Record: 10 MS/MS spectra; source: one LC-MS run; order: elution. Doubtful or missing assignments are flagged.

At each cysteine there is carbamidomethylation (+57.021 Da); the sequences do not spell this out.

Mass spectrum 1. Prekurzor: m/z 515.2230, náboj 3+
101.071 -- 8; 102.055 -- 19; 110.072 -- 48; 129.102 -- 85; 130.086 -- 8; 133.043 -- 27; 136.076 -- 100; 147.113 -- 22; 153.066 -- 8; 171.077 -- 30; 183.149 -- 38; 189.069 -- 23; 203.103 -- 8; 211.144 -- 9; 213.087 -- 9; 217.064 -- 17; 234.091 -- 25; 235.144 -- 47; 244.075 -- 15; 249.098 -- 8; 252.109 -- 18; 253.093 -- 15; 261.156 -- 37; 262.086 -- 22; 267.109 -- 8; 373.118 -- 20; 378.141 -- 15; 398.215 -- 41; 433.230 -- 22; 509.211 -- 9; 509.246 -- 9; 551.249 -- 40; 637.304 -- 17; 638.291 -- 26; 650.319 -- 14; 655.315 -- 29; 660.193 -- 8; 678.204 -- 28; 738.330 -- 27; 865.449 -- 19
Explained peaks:
129.10  y1-H2O
110.07  imm. H
398.22  y3
183.15  internal-PI-CO
261.16  y2
655.32  y5
678.20  b6
133.04  a1
638.29  y5-NH3
234.09  a2
262.09  b2
433.23  y7²⁺
147.11  y1
373.12  b3-H2O
865.45  y7
102.06  imm. E
252.11  internal-HN
637.30  y5-H2O
244.08  b2-H2O
213.09  internal-DP
211.14  internal-PI
509.25  y4-H2O
509.21  prec-NH3³⁺
267.11  internal-EH
101.07  imm. Q
249.10  internal-EH-H2O
660.19  b6-H2O
130.09  y1-NH3
Likeliest peptide: CTEGDDPIQEHNK at M+1 (secure)
Theoretical neutral mass: 1541.6416 Da
Share of listed intensity explained: 65%
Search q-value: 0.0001
Organism: Mus musculus
Order not shown by the fragments: C1-T2, E3-D6, P7-I8, Q9-E10

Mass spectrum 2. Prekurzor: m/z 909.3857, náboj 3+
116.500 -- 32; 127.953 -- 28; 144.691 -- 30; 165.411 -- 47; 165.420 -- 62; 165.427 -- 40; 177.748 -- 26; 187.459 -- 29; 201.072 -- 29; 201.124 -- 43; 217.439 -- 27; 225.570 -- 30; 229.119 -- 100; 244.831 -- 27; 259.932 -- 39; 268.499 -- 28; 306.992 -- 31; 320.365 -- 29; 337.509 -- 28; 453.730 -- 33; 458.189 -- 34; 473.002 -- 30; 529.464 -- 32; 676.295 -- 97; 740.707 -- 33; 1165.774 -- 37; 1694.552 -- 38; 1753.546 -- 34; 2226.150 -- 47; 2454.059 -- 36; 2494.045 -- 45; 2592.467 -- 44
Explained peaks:
229.12  b2
676.30  y12²⁺
201.12  a2
458.19  b4
Likeliest peptide: VENDENNETLSEPGESSKEENCSK at M+1 (uncertain)

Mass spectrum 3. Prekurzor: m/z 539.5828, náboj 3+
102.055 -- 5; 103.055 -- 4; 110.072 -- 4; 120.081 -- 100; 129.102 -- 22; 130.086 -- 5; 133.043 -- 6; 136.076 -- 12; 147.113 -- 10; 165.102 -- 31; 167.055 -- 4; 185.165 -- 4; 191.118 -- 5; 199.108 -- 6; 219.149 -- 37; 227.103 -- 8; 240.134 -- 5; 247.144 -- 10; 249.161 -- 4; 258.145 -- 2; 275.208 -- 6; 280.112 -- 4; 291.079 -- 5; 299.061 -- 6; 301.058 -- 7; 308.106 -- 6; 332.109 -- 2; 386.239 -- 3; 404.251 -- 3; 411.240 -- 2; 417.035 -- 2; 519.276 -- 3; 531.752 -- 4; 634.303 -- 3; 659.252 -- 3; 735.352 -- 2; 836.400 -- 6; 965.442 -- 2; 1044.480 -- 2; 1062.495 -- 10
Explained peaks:
120.08  imm. F
219.15  a2
129.10  y1-H2O
247.14  b2
1062.50  y9
147.11  y1
227.10  internal-PE
275.21  y2
836.40  y7
133.04  imm. C(cam)
308.11  internal-FC
199.11  internal-PE-CO
102.06  imm. E
130.09  y1-NH3
240.13  internal-EK-H2O
280.11  internal-FC-CO
531.75  y9²⁺
519.28  y4
634.30  y5
404.25  y3
386.24  y3-H2O
659.25  internal-PETTDD
332.11  internal-TDD
965.44  y8
735.35  y6
1044.48  y9-H2O
258.15  internal-EK
Likeliest peptide: FVFCPETTDDEKK at M+1 (secure)
Theoretical neutral mass: 1614.7236 Da
Share of listed intensity explained: 76%
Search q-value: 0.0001
Organism: Mus musculus
Order not shown by the fragments: F1-V2, F3-C4

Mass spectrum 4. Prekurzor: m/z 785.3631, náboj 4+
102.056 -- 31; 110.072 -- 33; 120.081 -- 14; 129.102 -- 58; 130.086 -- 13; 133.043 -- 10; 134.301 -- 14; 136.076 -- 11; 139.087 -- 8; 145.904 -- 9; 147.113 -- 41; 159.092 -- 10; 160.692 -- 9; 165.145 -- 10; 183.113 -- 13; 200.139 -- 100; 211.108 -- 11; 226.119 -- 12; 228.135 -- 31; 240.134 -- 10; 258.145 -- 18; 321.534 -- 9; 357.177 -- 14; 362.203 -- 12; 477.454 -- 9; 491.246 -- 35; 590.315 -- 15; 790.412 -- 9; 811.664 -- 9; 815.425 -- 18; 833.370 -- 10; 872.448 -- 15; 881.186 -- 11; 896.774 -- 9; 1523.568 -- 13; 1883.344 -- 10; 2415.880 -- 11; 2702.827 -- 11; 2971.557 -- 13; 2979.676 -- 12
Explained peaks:
200.14  a2
129.10  y1-H2O
147.11  y1
491.25  y4
110.07  imm. H
228.14  b2
102.06  imm. E
815.43  y7
258.15  y2-NH3
872.45  y8
590.32  y5
357.18  b3
120.08  imm. F
130.09  y1-NH3
362.20  y3
226.12  internal-PQ
136.08  imm. Y
211.11  b2-NH3
133.04  imm. C(cam)
Likeliest peptide: NLEFYHEDVRKSDVECENGPQVESQK at M+2 (favoured) or NLEFYHEDVRKSDVECEN[Deamidated]GPQVESQK at M+1 (outside chance)
Either deamidation, or the instrument picked a heavier isotope.

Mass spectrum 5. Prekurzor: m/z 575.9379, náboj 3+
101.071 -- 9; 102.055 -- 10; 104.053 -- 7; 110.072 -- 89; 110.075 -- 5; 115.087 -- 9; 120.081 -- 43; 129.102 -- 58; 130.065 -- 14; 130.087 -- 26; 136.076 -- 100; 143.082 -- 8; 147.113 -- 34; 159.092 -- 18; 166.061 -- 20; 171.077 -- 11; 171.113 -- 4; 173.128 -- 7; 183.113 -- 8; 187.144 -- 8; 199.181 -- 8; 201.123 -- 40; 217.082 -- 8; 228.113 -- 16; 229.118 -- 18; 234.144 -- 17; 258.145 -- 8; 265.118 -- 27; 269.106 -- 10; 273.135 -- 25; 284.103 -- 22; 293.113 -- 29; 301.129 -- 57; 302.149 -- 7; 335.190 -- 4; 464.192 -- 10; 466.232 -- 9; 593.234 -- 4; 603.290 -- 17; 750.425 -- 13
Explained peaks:
136.08  imm. Y
110.07  imm. H
129.10  y1-H2O
301.13  b2
201.12  internal-VT
147.11  y1
293.11  internal-YE
265.12  internal-YE-CO
130.09  y1-NH3
273.14  a2
229.12  internal-EV
159.09  y3-H2O²⁺
234.14  y2
603.29  y5
102.06  imm. E
464.19  b3
269.11  internal-HM
466.23  y4
183.11  internal-VT-H2O
217.08  internal-TD
104.05  imm. M
173.13  internal-VT-CO
302.15  y5²⁺
335.19  y3
593.23  b4
Likeliest peptide: YHYEVTDTLHMTSK at M+1 (secure)
Theoretical neutral mass: 1723.7876 Da
Share of listed intensity explained: 76%
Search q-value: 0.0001
Organism: Mus musculus
Order not shown by the fragments: Y1-H2, V5-L9

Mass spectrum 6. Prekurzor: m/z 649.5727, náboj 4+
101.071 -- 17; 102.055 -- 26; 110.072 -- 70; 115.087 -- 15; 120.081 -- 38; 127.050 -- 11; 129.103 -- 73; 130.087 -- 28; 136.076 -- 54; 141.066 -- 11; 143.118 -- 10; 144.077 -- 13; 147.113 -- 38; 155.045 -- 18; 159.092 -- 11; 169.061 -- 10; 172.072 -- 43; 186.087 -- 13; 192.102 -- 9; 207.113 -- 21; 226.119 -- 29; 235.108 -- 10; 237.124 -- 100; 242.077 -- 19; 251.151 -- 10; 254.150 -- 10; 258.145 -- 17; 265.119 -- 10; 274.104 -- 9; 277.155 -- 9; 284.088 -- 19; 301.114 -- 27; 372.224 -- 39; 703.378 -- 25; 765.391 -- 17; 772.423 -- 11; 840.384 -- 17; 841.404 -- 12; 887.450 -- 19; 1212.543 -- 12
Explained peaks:
129.10  y1-H2O
110.07  imm. H
172.07  b2
372.22  y3
120.08  imm. F
147.11  y1
130.09  y1-NH3
301.11  b3
102.06  imm. E
703.38  y6
284.09  b3-NH3
155.05  b2-NH3
258.15  y2-NH3
101.07  imm. Q
144.08  a2
Likeliest peptide: NGEPGERGDLDSGLDHLKPSFPQK at M+2 (uncertain)

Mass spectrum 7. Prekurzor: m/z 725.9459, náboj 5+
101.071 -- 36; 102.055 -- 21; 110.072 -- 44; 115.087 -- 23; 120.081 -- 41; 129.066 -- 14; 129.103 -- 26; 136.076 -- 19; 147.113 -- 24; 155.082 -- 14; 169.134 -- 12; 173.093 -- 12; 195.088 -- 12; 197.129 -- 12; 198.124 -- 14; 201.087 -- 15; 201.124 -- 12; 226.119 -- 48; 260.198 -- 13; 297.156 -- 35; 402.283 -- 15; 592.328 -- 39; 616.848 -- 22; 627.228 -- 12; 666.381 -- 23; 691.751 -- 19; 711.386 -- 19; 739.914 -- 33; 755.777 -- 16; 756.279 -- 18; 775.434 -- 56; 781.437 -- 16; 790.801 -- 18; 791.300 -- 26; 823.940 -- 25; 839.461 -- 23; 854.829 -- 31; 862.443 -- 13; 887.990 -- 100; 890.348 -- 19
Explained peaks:
887.99  y15²⁺
775.43  y13²⁺
226.12  internal-PQ
110.07  imm. H
120.08  imm. F
592.33  y15³⁺
101.07  imm. Q
297.16  internal-APQ
739.91  y12²⁺
854.83  b15²⁺
129.10  y1-H2O
791.30  b14²⁺+i
147.11  y1
666.38  y11²⁺
839.46  y14²⁺
616.85  y10²⁺
102.06  imm. E
890.35  b16²⁺
790.80  b14²⁺
402.28  y3
198.12  internal-PQ-CO
195.09  internal-HG
Likeliest peptide: TPHGTSEEGHCEEEQAAPQAFVFGQNLRDRVK at M+1 (probable)
Theoretical neutral mass: 3623.6812 Da
Share of listed intensity explained: 71%
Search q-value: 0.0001
Organism: Mus musculus
Order not shown by the fragments: T1-E14, F23-D29, R30-V31

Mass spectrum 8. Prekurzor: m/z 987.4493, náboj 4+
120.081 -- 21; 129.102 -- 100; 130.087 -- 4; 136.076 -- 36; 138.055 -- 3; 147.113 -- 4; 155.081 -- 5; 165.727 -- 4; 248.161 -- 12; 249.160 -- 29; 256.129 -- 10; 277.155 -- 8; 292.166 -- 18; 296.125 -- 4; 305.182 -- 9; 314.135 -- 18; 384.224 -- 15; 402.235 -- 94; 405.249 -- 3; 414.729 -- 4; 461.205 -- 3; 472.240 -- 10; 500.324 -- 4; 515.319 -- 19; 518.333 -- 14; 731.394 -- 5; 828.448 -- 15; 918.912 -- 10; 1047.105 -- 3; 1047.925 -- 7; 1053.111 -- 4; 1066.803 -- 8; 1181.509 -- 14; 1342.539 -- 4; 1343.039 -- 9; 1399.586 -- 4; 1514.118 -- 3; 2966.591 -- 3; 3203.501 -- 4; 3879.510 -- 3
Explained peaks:
129.10  y1-H2O
402.24  y4
136.08  imm. Y
249.16  a2
120.08  imm. F
515.32  y5
314.14  internal-TPD
292.17  internal-YK
384.22  y4-H2O
828.45  y8
518.33  b4
248.16  y2
256.13  internal-PGT
472.24  internal-KLDD
305.18  y3
1066.80  y28³⁺
277.16  b2
731.39  y7
155.08  internal-PG
147.11  y1
500.32  b4-H2O
296.13  internal-TPD-H2O
130.09  y1-NH3
414.73  y8²⁺
405.25  b3
461.21  internal-FPTD
Likeliest peptide: IYKLDDPSCPRPECYRSCGSSTPDEFPTDIPGTK at M+1 (probable)
Theoretical neutral mass: 3944.7655 Da
Share of listed intensity explained: 86%
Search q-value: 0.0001
Organism: Mus musculus
Order not shown by the fragments: I1-Y2, P7-F26, T28-D29

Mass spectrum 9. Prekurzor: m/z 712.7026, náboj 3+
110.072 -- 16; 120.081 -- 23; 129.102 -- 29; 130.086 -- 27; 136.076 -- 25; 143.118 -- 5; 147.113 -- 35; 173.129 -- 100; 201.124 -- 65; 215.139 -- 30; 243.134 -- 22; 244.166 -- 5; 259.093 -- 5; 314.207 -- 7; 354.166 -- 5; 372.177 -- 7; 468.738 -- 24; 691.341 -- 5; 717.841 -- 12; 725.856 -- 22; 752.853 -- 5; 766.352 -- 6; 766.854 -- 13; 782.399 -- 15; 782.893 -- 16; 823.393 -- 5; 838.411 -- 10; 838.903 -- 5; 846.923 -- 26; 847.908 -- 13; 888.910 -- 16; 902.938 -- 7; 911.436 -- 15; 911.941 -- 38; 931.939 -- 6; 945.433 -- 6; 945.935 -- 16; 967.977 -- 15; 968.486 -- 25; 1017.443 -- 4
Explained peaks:
173.13  a2
201.12  b2
911.94  y15²⁺+i
147.11  y1
215.14  internal-LE-CO
129.10  y1-H2O
130.09  y1-NH3
846.92  y14²⁺
968.49  y16²⁺+i
468.74  y7²⁺
243.13  internal-LE
725.86  y12²⁺
967.98  y16²⁺
911.44  y15²⁺
782.40  y13²⁺
838.41  y14-NH3²⁺
902.94  y15-NH3²⁺
372.18  internal-LEE
314.21  b3
259.09  internal-EE
354.17  internal-LEE-H2O
Likeliest peptide: SLLEELASQLDSRCERTK at M+1 (probable)
Theoretical neutral mass: 2134.0688 Da
Share of listed intensity explained: 72%
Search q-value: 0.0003
Organism: Mus musculus
Order not shown by the fragments: S1-L2, A7-D11, S12-T17

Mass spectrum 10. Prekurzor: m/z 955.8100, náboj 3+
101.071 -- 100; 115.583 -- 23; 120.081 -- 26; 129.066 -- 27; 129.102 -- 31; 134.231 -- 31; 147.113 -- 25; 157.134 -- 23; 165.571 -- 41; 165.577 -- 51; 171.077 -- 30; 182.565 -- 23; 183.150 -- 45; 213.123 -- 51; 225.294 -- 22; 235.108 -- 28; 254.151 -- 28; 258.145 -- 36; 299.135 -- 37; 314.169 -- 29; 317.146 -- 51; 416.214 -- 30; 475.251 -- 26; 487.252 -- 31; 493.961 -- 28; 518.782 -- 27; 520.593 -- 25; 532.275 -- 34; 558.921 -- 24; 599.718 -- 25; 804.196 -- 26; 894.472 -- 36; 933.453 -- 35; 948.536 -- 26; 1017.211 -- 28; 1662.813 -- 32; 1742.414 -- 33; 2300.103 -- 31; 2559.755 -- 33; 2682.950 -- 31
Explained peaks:
101.07  imm. Q
317.15  b3
299.14  b3-H2O
258.15  y2-NH3
532.28  y5
1662.81  y15
487.25  b5
129.10  y1-H2O
171.08  b2-H2O
416.21  b4
314.17  internal-ALE
475.25  y4
120.08  imm. F
147.11  y1
Likeliest peptide: STQVALEALSAMPTVRSFANEEGEAQK at M+1 (probable)
Theoretical neutral mass: 2863.4022 Da
Share of listed intensity explained: 39%
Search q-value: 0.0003
Organism: Mus musculus
Order not shown by the fragments: S1-Q3, L6-M12, P13-E22, E24-Q26

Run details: Organism: Mus musculus. Conditions of this sample: fraction: SAX fraction pH 3. Proteins were proteolysed with trypsin. Tandem mass spectra were obtained by HCD.